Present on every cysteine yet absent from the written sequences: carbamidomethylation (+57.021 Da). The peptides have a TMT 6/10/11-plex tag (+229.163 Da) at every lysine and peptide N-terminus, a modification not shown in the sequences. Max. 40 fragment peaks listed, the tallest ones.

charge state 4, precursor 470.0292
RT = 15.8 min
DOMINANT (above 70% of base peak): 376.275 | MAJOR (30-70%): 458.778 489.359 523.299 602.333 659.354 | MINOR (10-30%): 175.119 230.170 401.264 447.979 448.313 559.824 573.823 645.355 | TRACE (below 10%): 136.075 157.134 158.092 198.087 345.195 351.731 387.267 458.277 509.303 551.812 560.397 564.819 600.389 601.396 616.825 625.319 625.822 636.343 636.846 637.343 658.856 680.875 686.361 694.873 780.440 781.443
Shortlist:
* DKVDETGNALK [99%]
Modified residues: only the fixed ones
Formula: C73[13C]12H144N17[15N]3O26
Mass error: +0.1 ppm
Matched intensity: 70%
Cleavages seen: 10 of 10
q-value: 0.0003
Protein: DNA topoisomerase 2-alpha (TOP2A, O42130)
Residues: 278-288
Species: Gallus gallus
Measured neutral mass: 1876.088 Da
Residues the ladder does not order: none
Ion assignments: y1 at 376.275 | b4 2+ at 458.778 | b8 2+ at 659.354 | y2 at 489.359 | b7 2+ at 602.333 | b5 2+ at 523.299 | tag ion at 230.170 | b6 2+ at 573.823 | b3 2+ at 401.264 | y3 at 560.397 | b6-H2O 2+ at 564.819 | b2 2+ at 351.731 | b9 2+ at 694.873 | b1 at 345.195 | b9-NH3 2+ at 686.361

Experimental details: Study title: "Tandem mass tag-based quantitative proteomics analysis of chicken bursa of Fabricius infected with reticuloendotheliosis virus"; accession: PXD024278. The biological material was derived from Gallus gallus. Digestion enzyme: trypsin. MS instrument: Q Exactive Plus | fragmentation: HCD.